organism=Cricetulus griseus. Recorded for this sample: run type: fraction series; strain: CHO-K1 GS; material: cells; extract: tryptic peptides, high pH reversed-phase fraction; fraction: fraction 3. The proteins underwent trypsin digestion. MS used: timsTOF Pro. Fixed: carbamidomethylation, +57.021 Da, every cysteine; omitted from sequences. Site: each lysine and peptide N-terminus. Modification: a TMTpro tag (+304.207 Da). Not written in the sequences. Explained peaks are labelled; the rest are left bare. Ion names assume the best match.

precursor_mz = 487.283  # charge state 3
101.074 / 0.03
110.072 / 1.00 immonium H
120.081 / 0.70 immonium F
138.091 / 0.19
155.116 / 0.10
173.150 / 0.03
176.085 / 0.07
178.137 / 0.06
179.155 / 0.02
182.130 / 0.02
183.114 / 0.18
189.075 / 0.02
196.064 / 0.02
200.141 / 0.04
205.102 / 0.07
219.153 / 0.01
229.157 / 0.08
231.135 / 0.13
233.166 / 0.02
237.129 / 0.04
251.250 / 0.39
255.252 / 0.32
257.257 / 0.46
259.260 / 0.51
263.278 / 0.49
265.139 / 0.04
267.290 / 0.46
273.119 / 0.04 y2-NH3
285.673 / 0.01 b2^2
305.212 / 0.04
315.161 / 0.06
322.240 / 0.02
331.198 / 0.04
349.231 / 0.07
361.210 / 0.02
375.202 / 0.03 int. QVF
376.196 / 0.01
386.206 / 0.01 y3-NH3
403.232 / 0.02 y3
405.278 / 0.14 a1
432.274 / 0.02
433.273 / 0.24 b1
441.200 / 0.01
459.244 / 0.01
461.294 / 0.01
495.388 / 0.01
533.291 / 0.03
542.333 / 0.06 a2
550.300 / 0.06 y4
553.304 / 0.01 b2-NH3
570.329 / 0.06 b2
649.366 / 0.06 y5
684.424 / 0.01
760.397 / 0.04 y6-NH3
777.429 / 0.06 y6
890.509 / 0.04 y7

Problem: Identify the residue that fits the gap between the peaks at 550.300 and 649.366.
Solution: The gap equals 99.066 and corresponds to valine (V), which has a residue mass of 99.068.

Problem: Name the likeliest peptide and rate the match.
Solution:
* QHIQVFIDR [secure]